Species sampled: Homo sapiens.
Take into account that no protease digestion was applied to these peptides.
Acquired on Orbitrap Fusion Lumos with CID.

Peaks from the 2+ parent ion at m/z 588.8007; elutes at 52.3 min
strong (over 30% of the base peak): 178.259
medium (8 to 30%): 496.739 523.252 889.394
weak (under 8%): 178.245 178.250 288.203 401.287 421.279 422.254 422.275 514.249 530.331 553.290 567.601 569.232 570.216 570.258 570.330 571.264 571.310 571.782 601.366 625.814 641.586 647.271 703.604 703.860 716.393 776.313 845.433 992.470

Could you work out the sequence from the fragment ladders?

The 2+ precursor at m/z 588.8007 corresponds to a neutral mass of 1175.587 Da.

With water plus a proton (19.018) as the starting point, the y ladder from the C-terminus reads:
y2 288.203: +269.185 = a gap that may be L/I + R (this step gives no order)
y3 401.287: +113.084 = L/I
y4 530.331: +129.044 = E
y5 601.366: +71.035 = A
y6 716.393: +115.027 = D
y7 845.433: +129.040 = E
y8 992.470: +147.037 = M(+15.99)
Taking the last y ion from MH+ leaves 184.12 = a gap that may be A + L/I (this step gives no order)

b ladder as read from the N-terminus, with a proton (1.007) as the base:
b? 647.271: +646.264 = a gap of unknown composition
b? 776.313: +129.042 = E
b? 889.394: +113.081 = L/I
Remaining mass between the last b ion and MH+ - H2O: 269.19 = a gap that may be L/I + R (this step gives no order)

The steps fix [184.12]M[+15.9949]EDAEL[269.185], where a mass stands for residues that they leave open. Leu and Ile weigh the same, so both are written L.

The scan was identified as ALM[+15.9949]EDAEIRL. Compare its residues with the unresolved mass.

184.12: AL, 184.121 by calculation
269.185: RL, 269.185 by calculation
The whole peptide comes to 1175.586 Da, against 1175.587 measured.

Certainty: 99%
Peaks accounted for: y2 at 288.203, y3 at 401.287, y8++ at 496.739, b9-H2O++ at 514.249, b9++ at 523.252, y4 at 530.331, y5 at 601.366, b6 at 647.271, y6 at 716.393, b7 at 776.313, y7 at 845.433, b8 at 889.394, y8 at 992.470